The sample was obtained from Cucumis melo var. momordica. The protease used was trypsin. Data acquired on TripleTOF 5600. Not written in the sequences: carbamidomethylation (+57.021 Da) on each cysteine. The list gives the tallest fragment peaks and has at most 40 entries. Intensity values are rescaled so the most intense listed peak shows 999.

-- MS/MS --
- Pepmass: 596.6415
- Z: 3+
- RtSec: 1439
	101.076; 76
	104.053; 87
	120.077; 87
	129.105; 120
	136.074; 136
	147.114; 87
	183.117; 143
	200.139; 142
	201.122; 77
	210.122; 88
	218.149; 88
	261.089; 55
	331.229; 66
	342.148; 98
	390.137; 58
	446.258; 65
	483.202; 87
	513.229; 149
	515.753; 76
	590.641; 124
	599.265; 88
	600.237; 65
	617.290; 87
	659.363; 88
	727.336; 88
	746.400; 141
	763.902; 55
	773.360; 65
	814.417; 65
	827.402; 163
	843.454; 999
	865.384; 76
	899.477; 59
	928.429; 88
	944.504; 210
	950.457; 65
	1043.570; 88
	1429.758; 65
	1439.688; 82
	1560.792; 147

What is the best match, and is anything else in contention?
QVMEEKVTPSNVDIAK
How sure: 90%
Not ruled out: none

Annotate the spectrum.
  104.053 immonium M
  147.114 y1
  200.139 a2
  201.122 y2-NH3
  210.122 b2-H2O
  218.149 y2
  261.089 int. ME
  331.229 y3
  342.148 b3-NH3
  446.258 y4
  513.229 int. PSNVD
  590.641 parent-H2O³⁺
  600.237 b5-NH3
  659.363 y6
  727.336 b6-H2O
  746.400 y7
  827.402 b7-NH3
  843.454 y8
  928.429 b8-NH3
  944.504 y9
  1043.570 y10
  1429.758 y13
  1439.688 b13-H2O
  1560.792 y14

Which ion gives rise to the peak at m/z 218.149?
The annotation at m/z 218.149 is y2, which stands for the last 2 residues (AK), charge 1+.

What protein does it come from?
Proteasome subunit alpha type (E5676_scaffold302G00380, A0A5A7TPN9), residues 202 to 217.

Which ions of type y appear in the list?
y1, y2, y3, y4, y6, y7, y8, y9, y10, y13 and y14.